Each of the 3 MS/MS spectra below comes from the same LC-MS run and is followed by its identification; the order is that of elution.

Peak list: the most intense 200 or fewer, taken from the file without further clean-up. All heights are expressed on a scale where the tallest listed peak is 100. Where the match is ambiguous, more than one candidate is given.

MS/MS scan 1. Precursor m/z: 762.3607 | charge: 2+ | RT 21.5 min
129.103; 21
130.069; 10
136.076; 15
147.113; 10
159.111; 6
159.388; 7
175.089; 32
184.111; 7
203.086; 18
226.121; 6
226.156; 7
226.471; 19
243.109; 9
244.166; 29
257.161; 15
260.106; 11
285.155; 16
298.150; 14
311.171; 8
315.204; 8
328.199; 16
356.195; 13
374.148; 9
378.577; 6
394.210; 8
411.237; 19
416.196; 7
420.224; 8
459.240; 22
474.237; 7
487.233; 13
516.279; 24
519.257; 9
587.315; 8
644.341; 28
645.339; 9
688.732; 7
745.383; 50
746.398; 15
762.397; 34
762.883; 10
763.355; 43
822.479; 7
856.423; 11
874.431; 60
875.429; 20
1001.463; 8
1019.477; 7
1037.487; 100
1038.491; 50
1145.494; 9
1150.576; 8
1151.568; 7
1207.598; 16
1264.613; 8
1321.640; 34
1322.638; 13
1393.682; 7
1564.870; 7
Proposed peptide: MAGGGLYETGAGGSAPK
Confidence: 99%
Could also be: none
Modifications: none | Order not fixed by the main ion series: M1-A2, G12-S14
Peak annotations: 129.103 -> y1-H2O | 136.076 -> immonium Y | 147.113 -> y1 | 175.089 -> a2 | 203.086 -> b2 | 226.156 -> y2-H2O | 243.109 -> AGGG internal | 244.166 -> y2 | 260.106 -> b3 | 285.155 -> GGGL internal | 315.204 -> y3 | 374.148 -> b5 | 459.240 -> a6 | 487.233 -> b6 | 516.279 -> y6 | 519.257 -> y11^2 | 587.315 -> y7 | 644.341 -> y8 | 645.339 -> y8 iso1 | 745.383 -> y9 | 856.423 -> y10-H2O | 874.431 -> y10 | 875.429 -> y10 iso1 | 1019.477 -> y11-H2O | 1037.487 -> y11 | 1038.491 -> y11 iso1 | 1150.576 -> y12 | 1207.598 -> y13 | 1264.613 -> y14 | 1321.640 -> y15 | 1322.638 -> y15 iso1

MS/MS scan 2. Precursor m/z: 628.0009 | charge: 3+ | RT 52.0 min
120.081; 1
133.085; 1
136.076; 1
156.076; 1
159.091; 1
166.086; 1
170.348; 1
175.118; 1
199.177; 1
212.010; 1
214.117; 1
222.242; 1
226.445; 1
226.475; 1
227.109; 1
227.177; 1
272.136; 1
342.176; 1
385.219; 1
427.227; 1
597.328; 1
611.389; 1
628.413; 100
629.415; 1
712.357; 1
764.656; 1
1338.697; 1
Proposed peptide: VNQIGTLTETLDAVSLAH
Confidence: 90%
Could also be: none
Modifications: none | Order not fixed by the main ion series: V1-N2, I4-L11, A13-V14, S15-L16
Peak annotations: 156.076 -> y1 | 214.117 -> b2 | 227.109 -> y2 | 342.176 -> b3 | 427.227 -> y4 | 597.328 -> y6 | 712.357 -> y7 | 1338.697 -> b13-H2O

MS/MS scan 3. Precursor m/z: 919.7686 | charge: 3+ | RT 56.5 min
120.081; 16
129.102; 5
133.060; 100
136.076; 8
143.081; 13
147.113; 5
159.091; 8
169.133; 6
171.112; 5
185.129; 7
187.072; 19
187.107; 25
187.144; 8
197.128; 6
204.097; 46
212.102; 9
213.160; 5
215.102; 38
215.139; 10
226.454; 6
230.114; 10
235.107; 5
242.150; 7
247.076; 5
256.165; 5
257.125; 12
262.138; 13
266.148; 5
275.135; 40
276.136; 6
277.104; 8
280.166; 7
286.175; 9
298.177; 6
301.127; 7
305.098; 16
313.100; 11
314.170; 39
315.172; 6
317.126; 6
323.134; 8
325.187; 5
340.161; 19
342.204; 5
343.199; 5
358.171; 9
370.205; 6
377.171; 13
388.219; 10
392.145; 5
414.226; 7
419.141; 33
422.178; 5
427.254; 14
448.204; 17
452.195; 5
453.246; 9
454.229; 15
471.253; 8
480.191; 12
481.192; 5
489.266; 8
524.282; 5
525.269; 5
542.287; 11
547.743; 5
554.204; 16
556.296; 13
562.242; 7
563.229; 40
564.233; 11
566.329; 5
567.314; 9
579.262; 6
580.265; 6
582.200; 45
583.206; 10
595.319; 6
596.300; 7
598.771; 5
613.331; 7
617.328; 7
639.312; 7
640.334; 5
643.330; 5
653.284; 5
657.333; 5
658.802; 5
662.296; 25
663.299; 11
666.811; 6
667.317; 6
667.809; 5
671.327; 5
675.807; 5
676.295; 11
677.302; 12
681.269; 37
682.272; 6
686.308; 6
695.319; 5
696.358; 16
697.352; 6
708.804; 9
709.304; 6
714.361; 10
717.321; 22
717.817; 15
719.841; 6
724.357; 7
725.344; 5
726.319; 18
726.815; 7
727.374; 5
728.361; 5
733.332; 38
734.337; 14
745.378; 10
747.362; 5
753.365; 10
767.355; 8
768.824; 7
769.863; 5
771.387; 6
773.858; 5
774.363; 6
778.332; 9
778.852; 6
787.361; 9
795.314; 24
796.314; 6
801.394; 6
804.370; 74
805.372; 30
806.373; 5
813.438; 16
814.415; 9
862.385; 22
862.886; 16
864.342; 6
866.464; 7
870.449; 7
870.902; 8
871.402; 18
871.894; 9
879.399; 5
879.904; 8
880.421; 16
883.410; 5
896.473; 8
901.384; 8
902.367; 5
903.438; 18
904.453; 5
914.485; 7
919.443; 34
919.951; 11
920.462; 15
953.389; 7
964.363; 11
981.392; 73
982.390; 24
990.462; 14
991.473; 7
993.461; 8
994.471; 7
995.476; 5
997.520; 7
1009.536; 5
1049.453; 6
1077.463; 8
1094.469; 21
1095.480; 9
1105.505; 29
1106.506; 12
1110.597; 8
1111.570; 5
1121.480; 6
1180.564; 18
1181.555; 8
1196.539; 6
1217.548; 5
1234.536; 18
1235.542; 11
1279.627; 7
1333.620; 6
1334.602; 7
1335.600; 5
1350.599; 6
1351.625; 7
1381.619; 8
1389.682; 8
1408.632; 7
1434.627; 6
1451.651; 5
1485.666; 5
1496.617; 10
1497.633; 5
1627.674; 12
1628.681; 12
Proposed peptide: DVVLESAVTTIMDFEDSVAAVDADDK via the M+2 peak
Confidence: 99%
Could also be: none
Modifications: none | Order not fixed by the main ion series: D1-V2, T10-I11
Peak annotations: 120.081 -> immonium F | 129.102 -> y1-H2O | 147.113 -> y1 | 187.107 -> a2 | 215.102 -> b2 | 242.150 -> VAA internal | 262.138 -> y2 | 286.175 -> a3 | 314.170 -> b3 | 315.172 -> b3 iso1 | 323.134 -> y6-NH3^2 | 342.204 -> VLE internal | 358.171 -> y7-H2O^2 | 377.171 -> y3 | 392.145 -> DFE internal | 427.254 -> b4 | 448.204 -> y4 | 556.296 -> b5 | 563.229 -> y5 | 564.233 -> y5 iso1 | 643.330 -> b6 | 662.296 -> y6 | 663.299 -> y6 iso1 | 696.358 -> b7-H2O | 714.361 -> b7 | 733.332 -> y7 | 734.337 -> y7 iso1 | 804.370 -> y8 | 805.372 -> y8 iso1 | 806.373 -> y8 iso2 | 813.438 -> b8 | 896.473 -> b9-H2O | 903.438 -> y9 | 914.485 -> b9 | 990.462 -> y10 | 991.473 -> y10 iso1 | 997.520 -> b10-H2O | 1105.505 -> y11 | 1106.506 -> y11 iso1 | 1110.597 -> b11-H2O | 1234.536 -> y12 | 1235.542 -> y12 iso1 | 1381.619 -> y13 | 1496.617 -> y14 | 1497.633 -> y14 iso1 | 1627.674 -> y15 | 1628.681 -> y15 iso1

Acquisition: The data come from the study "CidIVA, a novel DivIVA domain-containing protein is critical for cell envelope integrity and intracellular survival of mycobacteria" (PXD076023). The study examines the function of DivIVA-domain proteins of Mycobacterium smegmatis, here the interaction partners of Msm5083 in lipid biogenesis. Anti-FLAG immunoprecipitates from a strain expressing 3XFLAG-tagged Msm5083 and from a control strain carrying the empty 3XFLAG vector, both grown 12 h, were compared in four biological replicates each. Experimental condition: organism: Mycobacterium smegmatis; material: cell lysate immunoprecipitate; treatment: anti-FLAG pull-down; time: 12 h growth. Proteins were digested with trypsin. Fragmentation by HCD; spectra measured on orbitrap.